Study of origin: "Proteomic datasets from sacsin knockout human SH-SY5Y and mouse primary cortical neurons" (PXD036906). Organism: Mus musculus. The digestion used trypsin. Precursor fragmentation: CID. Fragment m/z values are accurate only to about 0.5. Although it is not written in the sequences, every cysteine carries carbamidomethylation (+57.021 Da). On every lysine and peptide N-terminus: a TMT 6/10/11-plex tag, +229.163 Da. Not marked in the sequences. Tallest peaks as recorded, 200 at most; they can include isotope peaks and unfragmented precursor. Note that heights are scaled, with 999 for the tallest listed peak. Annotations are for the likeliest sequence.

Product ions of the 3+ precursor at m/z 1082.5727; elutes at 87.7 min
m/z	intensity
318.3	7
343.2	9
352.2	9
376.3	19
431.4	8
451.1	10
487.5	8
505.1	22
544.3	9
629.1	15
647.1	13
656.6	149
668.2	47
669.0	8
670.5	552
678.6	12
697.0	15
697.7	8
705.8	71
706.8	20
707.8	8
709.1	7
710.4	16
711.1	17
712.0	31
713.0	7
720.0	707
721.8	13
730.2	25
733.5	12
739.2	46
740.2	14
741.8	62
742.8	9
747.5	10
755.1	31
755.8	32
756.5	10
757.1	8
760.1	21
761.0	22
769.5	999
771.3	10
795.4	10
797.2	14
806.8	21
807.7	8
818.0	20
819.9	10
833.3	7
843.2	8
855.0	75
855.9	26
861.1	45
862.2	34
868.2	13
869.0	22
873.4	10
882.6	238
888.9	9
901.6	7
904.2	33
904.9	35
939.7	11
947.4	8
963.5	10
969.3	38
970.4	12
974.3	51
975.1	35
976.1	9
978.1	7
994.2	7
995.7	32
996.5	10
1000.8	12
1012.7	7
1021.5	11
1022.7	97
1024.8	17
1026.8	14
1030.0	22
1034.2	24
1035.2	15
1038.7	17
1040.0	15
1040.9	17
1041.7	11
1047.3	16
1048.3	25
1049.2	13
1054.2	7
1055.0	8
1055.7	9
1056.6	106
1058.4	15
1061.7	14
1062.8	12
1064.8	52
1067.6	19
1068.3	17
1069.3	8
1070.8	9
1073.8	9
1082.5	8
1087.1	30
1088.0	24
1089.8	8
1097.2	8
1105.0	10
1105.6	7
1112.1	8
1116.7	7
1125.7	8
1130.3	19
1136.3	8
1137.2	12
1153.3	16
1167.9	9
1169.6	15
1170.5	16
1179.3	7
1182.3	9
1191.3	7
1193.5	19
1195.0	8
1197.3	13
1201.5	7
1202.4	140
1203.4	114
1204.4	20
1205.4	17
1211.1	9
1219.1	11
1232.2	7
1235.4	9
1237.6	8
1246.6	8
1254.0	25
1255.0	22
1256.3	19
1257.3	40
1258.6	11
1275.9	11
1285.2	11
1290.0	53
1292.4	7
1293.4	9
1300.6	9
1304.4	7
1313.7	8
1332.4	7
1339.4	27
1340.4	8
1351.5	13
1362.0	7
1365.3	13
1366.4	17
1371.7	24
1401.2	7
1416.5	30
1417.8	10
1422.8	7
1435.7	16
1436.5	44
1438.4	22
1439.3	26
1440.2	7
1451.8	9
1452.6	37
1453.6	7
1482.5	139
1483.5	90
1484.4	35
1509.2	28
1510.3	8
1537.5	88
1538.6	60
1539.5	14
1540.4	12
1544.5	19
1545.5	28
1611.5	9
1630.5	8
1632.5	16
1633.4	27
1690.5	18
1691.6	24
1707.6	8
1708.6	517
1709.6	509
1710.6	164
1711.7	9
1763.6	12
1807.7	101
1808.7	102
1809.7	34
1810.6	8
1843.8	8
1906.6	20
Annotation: 769.5: b13(2+) | 720.0: b12(2+) or y17(3+) | 670.5: b11(2+) | 1708.6: y13 | 1709.6: y13 13C | 882.6: b15(2+) | 1202.4: b10 | 1482.5: y11 | 1203.4: b10 13C | 1808.7: y14 13C | 1807.7: y14 | 1022.7: y16(2+) | 1483.5: y11 13C | 1537.5: b13 | 741.8: y11(2+) | 1538.6: b13 13C | 1290.0: b23(2+) | 974.3: b8 | 668.2: y3 | 739.2: y4 | 861.1: b7 | 969.3: y6 | 975.1: b8 13C | 904.2: y14(2+) | 1416.5: y24(2+) | 1339.4: b11 | 730.2: b6 | 1254.0: b22(2+) | 1691.6: y13-NH3 | 1438.4: b12 | 505.1: y2 | 740.2: y4 13C | 970.4: y6 13C | 669.0: y3 13C | 1340.4: b11 13C
Assignment: LAGGTTMIIDHVVPEPESSLTEAYEK
Posterior probability: 99%
Mods: only the fixed ones
Molecular formula: C138[13C]8H235N31[15N]2O47S
Calculated mass: 3244.6943 Da
Bond coverage: 13 of 25
From protein: Dihydropyrimidinase-related protein 3 (Dpysl3, Q62188)
Residues: 97-122
Species: Mus musculus
Neutral mass: 3244.696 Da
Cleavage: one end was not made by the enzyme